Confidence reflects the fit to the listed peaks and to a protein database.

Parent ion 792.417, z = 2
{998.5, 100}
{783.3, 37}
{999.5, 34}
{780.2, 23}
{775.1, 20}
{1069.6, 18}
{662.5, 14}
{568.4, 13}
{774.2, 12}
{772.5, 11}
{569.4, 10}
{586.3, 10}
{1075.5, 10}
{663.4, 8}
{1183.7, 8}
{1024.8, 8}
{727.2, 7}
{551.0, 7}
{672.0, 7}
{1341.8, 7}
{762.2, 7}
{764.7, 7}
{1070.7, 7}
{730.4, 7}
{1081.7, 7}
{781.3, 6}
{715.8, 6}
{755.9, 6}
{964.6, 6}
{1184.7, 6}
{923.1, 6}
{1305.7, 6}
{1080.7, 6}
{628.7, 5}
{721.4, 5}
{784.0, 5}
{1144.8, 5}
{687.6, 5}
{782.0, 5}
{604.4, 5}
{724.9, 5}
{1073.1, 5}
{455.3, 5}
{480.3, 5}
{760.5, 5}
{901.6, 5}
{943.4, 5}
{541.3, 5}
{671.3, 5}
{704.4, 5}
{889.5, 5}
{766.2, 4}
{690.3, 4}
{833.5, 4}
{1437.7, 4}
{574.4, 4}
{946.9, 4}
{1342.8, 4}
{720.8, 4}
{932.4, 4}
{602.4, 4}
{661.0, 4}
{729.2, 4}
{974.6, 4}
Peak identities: y(5) at 602.4 | y(7) at 772.5 | y(8) at 901.6 | y(9) at 998.5 | y(10) at 1069.6 | y(11) at 1183.7 | y(13) at 1341.8 | b(6) at 586.3 | b(14) at 1437.7 | y(13)-H2O^2+ at 662.5 | b(6)-H2O at 568.4 | b(10)-H2O at 964.6 | b(13)-NH3 at 1305.7 | p-H2O^2+ at 783.3 | y(9) isotope at 999.5 | y(10) isotope at 1070.7 | y(11) isotope at 1184.7 | y(13) isotope at 1342.8
Sequences that fit:
1) LEGTNAPEGLNLLDK - 99%
PTMs: none; Elemental formula: C68H114N18O25; Explained intensity: 50%; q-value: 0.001; Precursor neutral mass: 1582.819 Da; Order not shown by the fragments: L1-E2, G3-T4, G9-L10, N11-D14

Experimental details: Organisms in this study: Bathymodiolus thermophilus and Bathymodiolus azoricus. Sample conditions: material: gill tissue. Peptides were generated by digestion with trypsin. Fragment masses are of low resolution, good to about 0.5 m/z.